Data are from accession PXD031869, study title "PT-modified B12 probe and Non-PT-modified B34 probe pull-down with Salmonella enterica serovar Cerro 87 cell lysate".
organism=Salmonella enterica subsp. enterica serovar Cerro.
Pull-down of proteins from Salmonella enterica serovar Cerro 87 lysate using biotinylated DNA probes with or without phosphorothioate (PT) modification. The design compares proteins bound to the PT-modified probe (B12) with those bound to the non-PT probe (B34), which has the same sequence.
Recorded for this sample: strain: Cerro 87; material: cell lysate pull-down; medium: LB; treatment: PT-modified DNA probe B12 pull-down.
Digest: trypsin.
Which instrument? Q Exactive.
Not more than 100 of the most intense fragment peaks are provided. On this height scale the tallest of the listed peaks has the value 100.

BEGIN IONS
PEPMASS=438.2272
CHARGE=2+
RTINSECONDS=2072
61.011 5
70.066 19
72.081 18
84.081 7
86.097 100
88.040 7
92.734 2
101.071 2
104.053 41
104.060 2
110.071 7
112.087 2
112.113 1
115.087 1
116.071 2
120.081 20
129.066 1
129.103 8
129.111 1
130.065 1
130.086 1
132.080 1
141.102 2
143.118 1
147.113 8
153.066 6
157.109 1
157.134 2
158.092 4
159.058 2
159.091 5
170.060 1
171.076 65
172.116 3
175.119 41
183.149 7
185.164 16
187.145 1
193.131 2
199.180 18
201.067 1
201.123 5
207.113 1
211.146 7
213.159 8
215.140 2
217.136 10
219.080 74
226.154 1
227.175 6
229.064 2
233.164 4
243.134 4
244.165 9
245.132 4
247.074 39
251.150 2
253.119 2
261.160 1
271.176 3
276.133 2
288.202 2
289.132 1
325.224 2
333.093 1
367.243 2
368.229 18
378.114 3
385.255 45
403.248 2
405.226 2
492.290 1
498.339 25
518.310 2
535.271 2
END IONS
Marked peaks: 175.119 y1+, 288.202 y2+, 385.255 y3+, 498.339 y4+, 247.074 b2+, 378.114 b3+, 157.109 y1-H2O+, 158.092 y1-NH3+, 271.176 y2-NH3+, 367.243 y3-H2O+, 368.229 y3-NH3+, 229.064 b2-H2O+, 88.040 a1+, 219.080 a2+, 183.149 int(LP-CO), 211.146 int(LP), 217.136 int(ML-CO), 245.132 int(ML), 70.066 immonium P, 86.097 immonium L/I, 104.053 immonium M, 112.087 immonium R-NH3
First choice: DMMLPLR (very likely)
Calculated mass: 874.4405 Da | Explained intensity: 62% | Bond coverage: 5 of 6 | Neutral mass: 874.440 Da